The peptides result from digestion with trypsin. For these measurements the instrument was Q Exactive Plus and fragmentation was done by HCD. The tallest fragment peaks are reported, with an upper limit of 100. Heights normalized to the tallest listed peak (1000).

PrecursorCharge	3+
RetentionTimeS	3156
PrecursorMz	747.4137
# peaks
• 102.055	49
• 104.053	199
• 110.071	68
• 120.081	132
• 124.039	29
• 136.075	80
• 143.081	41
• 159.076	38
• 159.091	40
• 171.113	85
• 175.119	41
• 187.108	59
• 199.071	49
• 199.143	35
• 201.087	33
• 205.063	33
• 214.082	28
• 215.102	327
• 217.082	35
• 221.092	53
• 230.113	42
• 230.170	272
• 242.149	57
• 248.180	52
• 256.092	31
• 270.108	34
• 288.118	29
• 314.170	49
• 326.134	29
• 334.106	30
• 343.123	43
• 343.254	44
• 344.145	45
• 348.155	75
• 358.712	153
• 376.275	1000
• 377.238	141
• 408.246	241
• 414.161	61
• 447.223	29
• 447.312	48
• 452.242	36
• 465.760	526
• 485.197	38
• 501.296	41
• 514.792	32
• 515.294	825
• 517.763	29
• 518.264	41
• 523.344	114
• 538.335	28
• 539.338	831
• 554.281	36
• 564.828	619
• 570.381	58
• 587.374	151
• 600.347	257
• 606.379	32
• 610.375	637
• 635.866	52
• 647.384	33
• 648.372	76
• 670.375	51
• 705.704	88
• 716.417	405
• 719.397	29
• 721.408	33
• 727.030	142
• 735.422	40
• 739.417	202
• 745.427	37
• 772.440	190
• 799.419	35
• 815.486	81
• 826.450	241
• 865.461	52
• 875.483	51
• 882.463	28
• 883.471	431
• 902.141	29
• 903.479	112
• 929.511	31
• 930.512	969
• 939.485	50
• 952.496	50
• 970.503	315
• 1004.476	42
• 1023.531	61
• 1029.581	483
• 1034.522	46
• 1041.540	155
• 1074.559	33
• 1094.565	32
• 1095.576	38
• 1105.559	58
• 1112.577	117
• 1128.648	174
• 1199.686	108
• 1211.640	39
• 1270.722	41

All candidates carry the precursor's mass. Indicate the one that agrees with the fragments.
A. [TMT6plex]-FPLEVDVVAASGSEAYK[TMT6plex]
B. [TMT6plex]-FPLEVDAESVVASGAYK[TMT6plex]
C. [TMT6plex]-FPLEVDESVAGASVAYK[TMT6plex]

Option A.

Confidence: 99%
Peak identities: 376.275 (y1), 930.512 (b6), 539.338 (y2), 610.375 (y3), 1029.581 (b7), 883.471 (y6), 716.417 (b4), 215.102 (int VD), 970.503 (y7), 230.170 (tag ion), 826.450 (y5), 739.417 (y4), 1128.648 (b8), 1041.540 (y8), 587.374 (b3), 377.238 (b1), 120.081 (imm F), 1112.577 (y9), 1199.686 (b9), 171.113 (int VA), 815.486 (b5), 136.075 (imm Y), 1023.531 (y8-H2O), 187.108 (int VD-CO), 242.149 (int VAA), 865.461 (y6-H2O), 952.496 (y7-H2O), 199.071 (int SE-H2O), 102.055 (imm E), 314.170 (int VDV), 344.145 (int EVD), 230.113 (int AAS), 143.081 (int AA), 1270.722 (b10), 1211.640 (y10), 1095.576 (y9-H2O 13C), 159.076 (int AS), 554.281 (int PLEVD), 199.143 (int VV), 217.082 (int SE), 270.108 (int SEA-H2O), 721.408 (y4-H2O), 201.087 (int EA), 1094.565 (y9-H2O), 288.118 (int SEA), 326.134 (int EVD-H2O)